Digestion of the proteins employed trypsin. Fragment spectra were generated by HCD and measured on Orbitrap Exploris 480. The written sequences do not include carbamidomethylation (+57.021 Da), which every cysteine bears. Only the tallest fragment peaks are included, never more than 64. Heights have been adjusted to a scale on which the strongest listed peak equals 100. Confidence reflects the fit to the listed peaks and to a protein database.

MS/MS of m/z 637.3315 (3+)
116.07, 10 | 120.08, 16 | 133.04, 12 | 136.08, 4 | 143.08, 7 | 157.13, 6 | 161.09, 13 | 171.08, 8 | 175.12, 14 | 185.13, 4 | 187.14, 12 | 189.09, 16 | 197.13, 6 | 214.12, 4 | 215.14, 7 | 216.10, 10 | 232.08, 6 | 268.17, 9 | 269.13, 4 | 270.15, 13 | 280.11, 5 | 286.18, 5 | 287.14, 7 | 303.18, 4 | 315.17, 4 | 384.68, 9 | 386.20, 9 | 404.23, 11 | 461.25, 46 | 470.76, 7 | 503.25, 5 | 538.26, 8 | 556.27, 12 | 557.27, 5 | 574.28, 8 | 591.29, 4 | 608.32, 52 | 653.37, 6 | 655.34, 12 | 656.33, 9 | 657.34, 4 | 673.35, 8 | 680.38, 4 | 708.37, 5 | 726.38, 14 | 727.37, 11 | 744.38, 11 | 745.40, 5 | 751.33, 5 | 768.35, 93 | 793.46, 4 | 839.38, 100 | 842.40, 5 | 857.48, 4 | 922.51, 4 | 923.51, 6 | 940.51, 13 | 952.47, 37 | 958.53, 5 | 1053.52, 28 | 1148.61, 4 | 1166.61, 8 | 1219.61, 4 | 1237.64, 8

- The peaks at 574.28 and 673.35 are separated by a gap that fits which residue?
  They sit 99.07 apart, and that matches valine (V) (residue mass 99.07).

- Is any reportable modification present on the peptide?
  No modifications to list.

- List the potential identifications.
  STVNTAVALTLACFGTQR 99%

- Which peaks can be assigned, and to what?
  175.12 is y1; 303.18 is y2; 404.23 is y3; 461.25 is y4; 608.32 is y5; 768.35 is y6; 384.68 is y6 2+; 839.38 is y7; 952.47 is y8; 1053.52 is y9; 1166.61 is y10; 1237.64 is y11; 189.09 is b2; 503.25 is b5; 574.28 is b6; 673.35 is b7; 744.38 is b8; 857.48 is b9; 958.53 is b10; 591.29 is y5-NH3; 1148.61 is y10-H2O; 171.08 is b2-H2O; 270.15 is b3-H2O; 556.27 is b6-H2O; 655.34 is b7-H2O; 656.33 is b7-NH3; 726.38 is b8-H2O; 727.37 is b8-NH3; 940.51 is b10-H2O; 161.09 is a2; 157.13 is int AL-CO; 185.13 is int AL; 187.14 is int LT-CO; 197.13 is int LT-H2O; 214.12 is int VN; 215.14 is int LT; 216.10 is int NT; 232.08 is int AC; 268.17 is int ALT-H2O; 269.13 is int NTA-H2O; 286.18 is int ALT; 287.14 is int NTA; 315.17 is int TVN; 386.20 is int VNTA; 120.08 is immonium F; 133.04 is immonium C(cam)